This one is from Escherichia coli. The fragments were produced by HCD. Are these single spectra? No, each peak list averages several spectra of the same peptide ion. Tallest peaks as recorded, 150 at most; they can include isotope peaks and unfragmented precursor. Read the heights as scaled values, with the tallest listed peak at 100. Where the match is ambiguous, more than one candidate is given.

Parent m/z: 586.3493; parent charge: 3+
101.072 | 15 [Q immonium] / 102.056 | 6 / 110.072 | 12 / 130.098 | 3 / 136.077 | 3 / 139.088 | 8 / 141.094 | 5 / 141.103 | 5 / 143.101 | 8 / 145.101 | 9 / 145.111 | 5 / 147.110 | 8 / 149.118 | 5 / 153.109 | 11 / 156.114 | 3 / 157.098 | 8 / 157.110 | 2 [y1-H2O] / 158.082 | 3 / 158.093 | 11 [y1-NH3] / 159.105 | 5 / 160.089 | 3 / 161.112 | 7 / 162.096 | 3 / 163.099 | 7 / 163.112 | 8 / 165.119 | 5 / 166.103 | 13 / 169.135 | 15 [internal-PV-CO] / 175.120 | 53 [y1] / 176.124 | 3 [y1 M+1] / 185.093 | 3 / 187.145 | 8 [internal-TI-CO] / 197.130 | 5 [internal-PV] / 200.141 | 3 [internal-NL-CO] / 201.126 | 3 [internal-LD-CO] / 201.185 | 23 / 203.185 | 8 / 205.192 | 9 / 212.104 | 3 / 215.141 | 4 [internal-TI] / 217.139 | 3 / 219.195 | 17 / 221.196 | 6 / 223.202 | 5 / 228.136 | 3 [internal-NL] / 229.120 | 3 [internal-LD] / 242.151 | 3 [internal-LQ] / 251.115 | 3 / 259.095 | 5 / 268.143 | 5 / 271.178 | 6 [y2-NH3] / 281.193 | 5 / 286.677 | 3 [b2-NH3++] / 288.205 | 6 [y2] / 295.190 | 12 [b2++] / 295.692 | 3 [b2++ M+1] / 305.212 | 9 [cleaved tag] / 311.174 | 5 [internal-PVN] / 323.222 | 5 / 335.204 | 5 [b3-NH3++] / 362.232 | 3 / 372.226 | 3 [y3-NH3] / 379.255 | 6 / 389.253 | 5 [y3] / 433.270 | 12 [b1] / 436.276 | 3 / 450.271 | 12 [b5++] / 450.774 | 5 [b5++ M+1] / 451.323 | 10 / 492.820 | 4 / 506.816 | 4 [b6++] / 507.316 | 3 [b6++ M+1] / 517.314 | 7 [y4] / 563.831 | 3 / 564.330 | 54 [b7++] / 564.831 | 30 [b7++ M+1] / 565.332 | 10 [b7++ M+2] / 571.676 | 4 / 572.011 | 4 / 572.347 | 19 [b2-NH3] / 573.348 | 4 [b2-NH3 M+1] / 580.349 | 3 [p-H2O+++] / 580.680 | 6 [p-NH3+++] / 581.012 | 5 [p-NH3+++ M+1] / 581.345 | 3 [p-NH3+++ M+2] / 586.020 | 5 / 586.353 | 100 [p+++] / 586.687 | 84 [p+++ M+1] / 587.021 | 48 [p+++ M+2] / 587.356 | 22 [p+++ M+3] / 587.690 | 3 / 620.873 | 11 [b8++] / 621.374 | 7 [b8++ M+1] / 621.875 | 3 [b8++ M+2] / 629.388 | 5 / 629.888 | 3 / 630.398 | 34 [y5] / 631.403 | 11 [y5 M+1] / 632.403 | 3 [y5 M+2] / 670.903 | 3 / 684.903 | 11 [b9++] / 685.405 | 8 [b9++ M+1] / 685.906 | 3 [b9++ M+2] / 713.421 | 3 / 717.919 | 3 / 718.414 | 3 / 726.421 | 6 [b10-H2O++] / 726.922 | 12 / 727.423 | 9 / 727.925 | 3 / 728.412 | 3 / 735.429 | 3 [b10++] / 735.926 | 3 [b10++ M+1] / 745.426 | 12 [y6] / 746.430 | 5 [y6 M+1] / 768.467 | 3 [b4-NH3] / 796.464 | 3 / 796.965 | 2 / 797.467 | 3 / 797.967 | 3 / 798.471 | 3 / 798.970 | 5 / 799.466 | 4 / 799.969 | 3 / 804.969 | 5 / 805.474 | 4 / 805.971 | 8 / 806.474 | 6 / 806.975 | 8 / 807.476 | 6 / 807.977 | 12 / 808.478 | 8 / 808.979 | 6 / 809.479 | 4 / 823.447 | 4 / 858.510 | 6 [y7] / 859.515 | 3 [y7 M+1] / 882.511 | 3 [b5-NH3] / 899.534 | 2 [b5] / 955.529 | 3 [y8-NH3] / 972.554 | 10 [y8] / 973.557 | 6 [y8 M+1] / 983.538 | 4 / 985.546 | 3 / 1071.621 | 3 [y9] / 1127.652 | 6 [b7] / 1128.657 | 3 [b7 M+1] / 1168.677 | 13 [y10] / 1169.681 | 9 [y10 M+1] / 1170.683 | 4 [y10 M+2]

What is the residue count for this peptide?
Its length is 12 residues.

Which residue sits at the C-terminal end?
Arginine, written R.

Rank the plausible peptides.
[iTRAQ8plex]-QRPVNLDLQTIR - 99%

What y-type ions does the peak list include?
y1, y2, y3, y4, y5, y6, y7, y8, y9 and y10.

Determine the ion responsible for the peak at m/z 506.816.
Ion b6++ is the peak at m/z 506.816: the first 6 residues (QRPVNL), charge 2+.

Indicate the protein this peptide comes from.
Succinate dehydrogenase cytochrome b556 subunit (sdhC, P69054), residues 8 to 19.